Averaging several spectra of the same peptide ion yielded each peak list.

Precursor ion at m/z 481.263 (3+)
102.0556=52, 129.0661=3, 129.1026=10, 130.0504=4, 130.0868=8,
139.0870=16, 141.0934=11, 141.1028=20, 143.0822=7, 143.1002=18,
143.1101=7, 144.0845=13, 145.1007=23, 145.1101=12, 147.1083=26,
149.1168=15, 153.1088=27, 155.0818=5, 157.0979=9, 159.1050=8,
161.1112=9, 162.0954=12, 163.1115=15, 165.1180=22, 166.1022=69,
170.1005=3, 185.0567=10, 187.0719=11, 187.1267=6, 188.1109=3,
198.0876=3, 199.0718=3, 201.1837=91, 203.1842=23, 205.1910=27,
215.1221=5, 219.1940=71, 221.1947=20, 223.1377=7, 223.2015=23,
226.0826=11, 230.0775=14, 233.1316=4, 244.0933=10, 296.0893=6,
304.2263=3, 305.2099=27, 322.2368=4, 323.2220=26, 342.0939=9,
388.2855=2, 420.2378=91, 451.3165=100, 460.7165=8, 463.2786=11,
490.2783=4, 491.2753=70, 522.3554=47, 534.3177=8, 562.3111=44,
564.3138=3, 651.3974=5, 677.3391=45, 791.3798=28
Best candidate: (itraq8)-DAADNEAK(itraq8)
Reliability: high
Monoisotopic mass: 1440.7670 Da; Explained intensity: 40%; Bonds covered: 7 of 7; Organism: Escherichia coli
Marked peaks:
immonium E 102.0556
cleaved tag 305.2099
b1 420.2378
y1 451.3165
a2 463.2786
b2 491.2753
y2 522.3554
a3 534.3177
b3 562.3111
y3 651.3974
b4 677.3391
b5 791.3798

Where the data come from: The sample originates from Escherichia coli. Fragmentation technique: HCD.